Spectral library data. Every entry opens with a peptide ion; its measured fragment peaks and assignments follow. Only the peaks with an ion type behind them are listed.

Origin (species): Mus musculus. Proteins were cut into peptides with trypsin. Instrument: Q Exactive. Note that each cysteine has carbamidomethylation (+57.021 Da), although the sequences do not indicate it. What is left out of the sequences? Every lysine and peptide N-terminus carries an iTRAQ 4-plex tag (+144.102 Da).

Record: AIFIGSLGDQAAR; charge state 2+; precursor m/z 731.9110
(120.081,20) <Imm-F>
(145.108,51) <tag ion>
(158.092,14) <y1-NH3>
(175.119,84) <y1>
(188.151,26) <a1>
(201.123,8) <int. SL>
(216.145,67) <b1>
(246.157,8) <y2>
(301.113,9) <int. GDQ>
(301.235,22) <a2>
(329.230,73) <b2>
(428.225,8) <y4-NH3>
(445.252,86) <y4>
(448.304,44) <a3>
(476.299,72) <b3>
(617.297,13) <y6>
(646.404,8) <b5>
(817.419,14) <y8>
(874.438,100) <y9>
(987.521,62) <y10>
(1134.592,70) <y11>
(1247.678,24) <y12>
Confidence: almost certain, 99%

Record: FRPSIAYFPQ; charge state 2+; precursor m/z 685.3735
(120.081,23) <Imm-F>
(130.050,6) <y1-NH3>
(136.076,18) <Imm-Y>
(145.108,4) <tag ion>
(147.076,33) <y1>
(226.119,1) <y2-H2O>
(227.103,11) <y2-NH3>
(244.129,100) <y2>
(292.178,1) <b1>
(373.227,2) <b5++>
(391.197,4) <y3>
(408.746,16) <b6++>
(420.284,1) <a2>
(431.252,6) <b2-NH3>
(448.279,11) <b2>
(490.278,7) <b7++>
(615.339,4) <b4-NH3>
(717.454,6) <a5>
(728.422,5) <b5-NH3>
(745.450,4) <b5>
(788.490,12) <a6>
(799.459,9) <b6-NH3>
(816.486,24) <b6>
(951.554,36) <a7>
(962.522,3) <b7-NH3>
(979.549,25) <b7>
(1098.622,73) <a8>
(1126.617,10) <b8>
Confidence: almost certain, 99%

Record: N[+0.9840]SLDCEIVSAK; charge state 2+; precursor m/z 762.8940
(133.043,8) <Imm-C(cam)>
(145.108,47) <tag ion>
(260.136,72) <b1>
(276.064,10) <int. DC>
(290.080,17) <int. CE>
(291.214,98) <y1>
(319.173,7) <a2>
(329.159,7) <b2-H2O>
(347.167,46) <b2>
(362.251,58) <y2>
(403.163,9) <int. CEI>
(405.107,15) <int. DCE>
(431.274,7) <y3-H2O>
(432.258,15) <a3>
(442.241,13) <b3-H2O>
(449.284,100) <y3>
(460.252,18) <b3>
(518.191,10) <int. LDCE>
(548.352,49) <y4>
(575.279,73) <b4>
(661.437,24) <y5>
(735.312,18) <b5>
(836.359,15) <a6>
(864.352,64) <b6>
(949.447,9) <a7>
(950.516,15) <y7>
(977.437,25) <b7>
(1065.537,9) <y8>
(1076.506,12) <b8>
(1265.651,11) <y10>
Confidence: almost certain, 99%

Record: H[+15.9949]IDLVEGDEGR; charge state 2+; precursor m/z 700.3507
(110.071,49) <Imm-H>
(145.109,71) <tag ion>
(158.092,35) <y1-NH3>
(175.119,100) <y1>
(215.114,11) <y2-NH3>
(229.118,12) <int. ID>
(232.140,49) <y2>
(270.170,12) <a1>
(298.163,58) <b1>
(361.182,90) <y3>
(383.252,17) <a2>
(526.274,96) <b3>
(533.232,40) <y5>
(611.363,21) <a4>
(639.359,37) <b4>
(662.274,38) <y6>
(710.431,10) <a5>
(738.433,10) <b5>
(761.342,38) <y7>
(874.426,62) <y8>
(989.450,25) <y9>
(1102.539,18) <y10>
Confidence: highly likely, 90%

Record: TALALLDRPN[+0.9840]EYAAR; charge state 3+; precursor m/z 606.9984
(102.055,16) <Imm-E>
(136.076,100) <Imm-Y>
(145.108,31) <tag ion>
(158.092,12) <y1-NH3>
(175.119,54) <y1>
(246.156,14) <b1>
(317.194,11) <b2>
(480.256,9) <y4>
(489.245,25) <y8++>
(501.316,25) <b4>
(592.266,12) <y5-NH3>
(609.298,27) <y5>
(614.399,9) <b5>
(670.373,9) <b11++>
(695.359,14) <y12++>
(751.900,15) <b12++>
(787.421,33) <b13++>
(821.380,22) <y7>
Confidence: almost certain, 98%

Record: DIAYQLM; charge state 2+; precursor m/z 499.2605
(101.071,9) <Imm-Q>
(104.053,10) <Imm-M>
(136.076,45) <Imm-Y>
(145.108,11) <tag ion>
(150.058,24) <y1>
(260.135,17) <b1>
(263.142,7) <y2>
(292.129,2) <int. YQ>
(345.225,9) <a2>
(373.219,23) <b2>
(416.264,6) <a3>
(444.257,100) <b3>
(579.325,14) <a4>
(607.321,26) <b4>
(735.379,9) <b5>
Confidence: highly likely, 95%